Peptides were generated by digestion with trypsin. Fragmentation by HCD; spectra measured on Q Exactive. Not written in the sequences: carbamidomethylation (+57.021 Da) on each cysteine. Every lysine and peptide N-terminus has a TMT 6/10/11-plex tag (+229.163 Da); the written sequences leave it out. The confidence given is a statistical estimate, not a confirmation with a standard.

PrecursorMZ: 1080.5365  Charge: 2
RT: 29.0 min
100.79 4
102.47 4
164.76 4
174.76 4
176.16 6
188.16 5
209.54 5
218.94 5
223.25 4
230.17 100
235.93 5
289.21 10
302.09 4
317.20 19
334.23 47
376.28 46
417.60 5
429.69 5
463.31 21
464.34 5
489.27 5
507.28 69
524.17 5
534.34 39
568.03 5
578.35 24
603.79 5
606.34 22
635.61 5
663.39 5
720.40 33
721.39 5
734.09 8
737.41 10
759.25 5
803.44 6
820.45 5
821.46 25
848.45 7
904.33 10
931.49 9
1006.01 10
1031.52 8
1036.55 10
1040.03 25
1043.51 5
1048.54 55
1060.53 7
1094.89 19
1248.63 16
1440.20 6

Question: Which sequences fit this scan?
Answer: {"SW(kyn)VNQM(ox)ESQTGEASK": 0.90}

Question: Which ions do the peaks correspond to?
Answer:
230.17 tag ion
289.21 a1
317.20 b1
376.28 y1
463.31 y2
489.27 b2-H2O
507.28 b2
534.34 y3
578.35 a3
606.34 b3
663.39 y4
720.40 y5
803.44 y6-H2O
820.45 a5
821.46 y6
848.45 b5
931.49 b6-CH4SO
1036.55 y8
1048.54 precursor-CH4SO++
1060.53 b7-CH4SO
1248.63 y10-CH4SO

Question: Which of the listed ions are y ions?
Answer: y1, y2, y3, y4, y5, y6 and y8.